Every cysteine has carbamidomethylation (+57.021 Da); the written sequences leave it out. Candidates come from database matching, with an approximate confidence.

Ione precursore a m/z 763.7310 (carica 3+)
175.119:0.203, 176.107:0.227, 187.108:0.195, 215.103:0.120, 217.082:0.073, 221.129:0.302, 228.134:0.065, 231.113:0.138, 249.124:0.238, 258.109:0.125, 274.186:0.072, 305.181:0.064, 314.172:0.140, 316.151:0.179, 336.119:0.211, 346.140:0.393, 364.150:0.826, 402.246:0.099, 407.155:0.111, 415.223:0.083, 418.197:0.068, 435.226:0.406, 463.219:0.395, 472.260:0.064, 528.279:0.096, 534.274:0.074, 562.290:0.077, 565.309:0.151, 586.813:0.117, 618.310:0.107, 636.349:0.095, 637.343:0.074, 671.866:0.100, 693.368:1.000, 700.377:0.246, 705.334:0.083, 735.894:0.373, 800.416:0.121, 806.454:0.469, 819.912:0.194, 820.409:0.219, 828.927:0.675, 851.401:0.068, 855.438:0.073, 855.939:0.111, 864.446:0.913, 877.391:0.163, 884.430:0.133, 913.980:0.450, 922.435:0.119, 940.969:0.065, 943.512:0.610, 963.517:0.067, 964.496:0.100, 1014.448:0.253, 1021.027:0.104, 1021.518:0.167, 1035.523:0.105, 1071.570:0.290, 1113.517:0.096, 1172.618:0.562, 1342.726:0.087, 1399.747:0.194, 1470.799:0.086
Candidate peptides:
  FTDVVAGEAGGITQHIGAYQVR (0.90)
Error: +7.1 ppm
Matched intensity: 80%
Source protein: Translation initiation factor IF-2 (infB, Q0RDS4)
Neutral mass: 2288.171 Da
Order taken from the database: F1-T2, G11-I12
Ion assignments:
175.119:0.203 = y1, 176.107:0.227 = ?, 187.108:0.195 = internal DV-CO, 215.103:0.120 = internal DV, 217.082:0.073 = internal TD, 221.129:0.302 = a2, 228.134:0.065 = internal QV, 231.113:0.138 = b2-H2O, 249.124:0.238 = b2, 258.109:0.125 = internal AGE, 274.186:0.072 = y2, 305.181:0.064 = ?, 314.172:0.140 = internal DVV, 316.151:0.179 = internal TDV, 336.119:0.211 = ?, 346.140:0.393 = b3-H2O, 364.150:0.826 = b3, 402.246:0.099 = y3, 407.155:0.111 = ?, 415.223:0.083 = ?, 418.197:0.068 = ?, 435.226:0.406 = a4, 463.219:0.395 = b4, 472.260:0.064 = y8++, 528.279:0.096 = ?, 534.274:0.074 = ?, 562.290:0.077 = b5, 565.309:0.151 = y4, 586.813:0.117 = y10++, 618.310:0.107 = ?, 636.349:0.095 = y5, 637.343:0.074 = ?, 671.866:0.100 = y12++, 693.368:1.000 = y6, 700.377:0.246 = y13++, 705.334:0.083 = ?, 735.894:0.373 = y14++, 800.416:0.121 = y15++, 806.454:0.469 = y7, 819.912:0.194 = ?, 820.409:0.219 = y16-NH3++, 828.927:0.675 = y16++, 851.401:0.068 = ?, 855.438:0.073 = y17-H2O++, 855.939:0.111 = y17-NH3++, 864.446:0.913 = y17++, 877.391:0.163 = ?, 884.430:0.133 = ?, 913.980:0.450 = y18++, 922.435:0.119 = ?, 940.969:0.065 = ?, 943.512:0.610 = y8, 963.517:0.067 = y19++, 964.496:0.100 = ?, 1014.448:0.253 = ?, 1021.027:0.104 = y20++, 1021.518:0.167 = ?, 1035.523:0.105 = ?, 1071.570:0.290 = y9, 1113.517:0.096 = ?, 1172.618:0.562 = y10, 1342.726:0.087 = y12, 1399.747:0.194 = y13, 1470.799:0.086 = ?

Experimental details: This sample is of Frankia alni ACN14a origin. Sample conditions: strain: ACN14a. Cleavage enzyme: trypsin. Acquisition instrument: Q Exactive.